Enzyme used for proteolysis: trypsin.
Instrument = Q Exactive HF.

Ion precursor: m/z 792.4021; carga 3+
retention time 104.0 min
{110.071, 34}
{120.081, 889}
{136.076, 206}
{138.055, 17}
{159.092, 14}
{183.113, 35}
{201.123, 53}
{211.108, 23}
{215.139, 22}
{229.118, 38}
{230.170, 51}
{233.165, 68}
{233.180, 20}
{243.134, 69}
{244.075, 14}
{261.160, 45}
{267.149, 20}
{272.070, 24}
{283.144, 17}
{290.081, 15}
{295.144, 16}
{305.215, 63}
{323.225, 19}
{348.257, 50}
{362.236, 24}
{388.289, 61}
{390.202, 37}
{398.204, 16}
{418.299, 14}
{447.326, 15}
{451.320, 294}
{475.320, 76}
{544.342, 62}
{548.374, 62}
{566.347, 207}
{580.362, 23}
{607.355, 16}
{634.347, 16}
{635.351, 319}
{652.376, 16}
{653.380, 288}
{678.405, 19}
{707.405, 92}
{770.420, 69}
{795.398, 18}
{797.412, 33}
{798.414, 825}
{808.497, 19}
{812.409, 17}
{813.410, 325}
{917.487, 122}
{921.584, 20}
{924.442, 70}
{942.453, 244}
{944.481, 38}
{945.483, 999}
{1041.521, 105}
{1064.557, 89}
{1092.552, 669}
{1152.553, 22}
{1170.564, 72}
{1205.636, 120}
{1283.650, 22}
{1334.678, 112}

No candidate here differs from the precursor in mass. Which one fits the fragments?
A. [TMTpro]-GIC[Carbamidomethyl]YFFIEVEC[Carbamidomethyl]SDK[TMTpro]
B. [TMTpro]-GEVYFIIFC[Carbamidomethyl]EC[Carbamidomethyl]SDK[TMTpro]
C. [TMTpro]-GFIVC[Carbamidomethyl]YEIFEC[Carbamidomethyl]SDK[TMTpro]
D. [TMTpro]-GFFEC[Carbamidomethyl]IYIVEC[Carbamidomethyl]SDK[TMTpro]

A

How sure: secure, 99%
Explained peaks: imm F = 120.081, imm Y = 136.076, int EV-28 = 201.123, int EV-18 = 211.108, int IE-28 = 215.139, int EV = 229.118, int FI-28 = 233.165, int IE = 243.134, int FI = 261.160, int FF-28 = 267.149, int EC[Carbamidomethyl]-18 = 272.070, int EC[Carbamidomethyl] = 290.081, int FF = 295.144, cleaved tag = 305.215, b1 = 362.236, int FIE = 390.202, y4-18^2 = 398.204, a2 = 447.326, y1 = 451.320, b2 = 475.320, y2 = 566.347, a3 = 607.355, b3 = 635.351, y3 = 653.380, a4 = 770.420, y4-18 = 795.398, b4 = 798.414, y4 = 813.410, a5 = 917.487, y5-18 = 924.442, y5 = 942.453, b5 = 945.483, y6 = 1041.521, a6 = 1064.557, b6 = 1092.552, y7-18 = 1152.553, y7 = 1170.564, b7 = 1205.636, y8 = 1283.650, b8 = 1334.678